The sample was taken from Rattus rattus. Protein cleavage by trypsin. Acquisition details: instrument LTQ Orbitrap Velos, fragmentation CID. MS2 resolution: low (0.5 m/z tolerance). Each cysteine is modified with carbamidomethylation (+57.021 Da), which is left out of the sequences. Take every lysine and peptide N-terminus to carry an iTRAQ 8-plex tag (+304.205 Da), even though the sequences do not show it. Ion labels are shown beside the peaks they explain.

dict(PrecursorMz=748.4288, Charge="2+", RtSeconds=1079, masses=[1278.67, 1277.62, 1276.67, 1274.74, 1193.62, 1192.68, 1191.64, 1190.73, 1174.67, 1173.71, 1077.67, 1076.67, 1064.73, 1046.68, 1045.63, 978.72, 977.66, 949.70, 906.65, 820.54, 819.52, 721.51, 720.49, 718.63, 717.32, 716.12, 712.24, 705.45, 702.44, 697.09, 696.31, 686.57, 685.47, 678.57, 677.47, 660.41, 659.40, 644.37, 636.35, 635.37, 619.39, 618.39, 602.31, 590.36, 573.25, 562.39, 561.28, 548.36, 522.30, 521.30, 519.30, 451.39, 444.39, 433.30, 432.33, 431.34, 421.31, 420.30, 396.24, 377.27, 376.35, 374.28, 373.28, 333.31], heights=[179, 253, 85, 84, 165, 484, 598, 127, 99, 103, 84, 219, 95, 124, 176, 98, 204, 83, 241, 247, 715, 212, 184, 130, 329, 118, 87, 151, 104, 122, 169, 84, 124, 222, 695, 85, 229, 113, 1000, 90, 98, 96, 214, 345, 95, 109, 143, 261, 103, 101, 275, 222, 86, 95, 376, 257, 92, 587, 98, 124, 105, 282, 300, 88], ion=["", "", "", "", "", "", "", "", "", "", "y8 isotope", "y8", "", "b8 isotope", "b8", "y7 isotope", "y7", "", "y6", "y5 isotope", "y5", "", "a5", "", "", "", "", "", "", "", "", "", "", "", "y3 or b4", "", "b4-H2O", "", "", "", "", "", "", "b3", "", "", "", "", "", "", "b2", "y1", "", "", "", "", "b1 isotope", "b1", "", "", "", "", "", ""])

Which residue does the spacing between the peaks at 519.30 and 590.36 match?
Observed difference: 71.06. Matching residue: alanine (A). Residue mass: 71.04.

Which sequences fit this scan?
  DVASAAPEK (0.99)

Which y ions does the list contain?
y1, y5, y6, y7 and y8.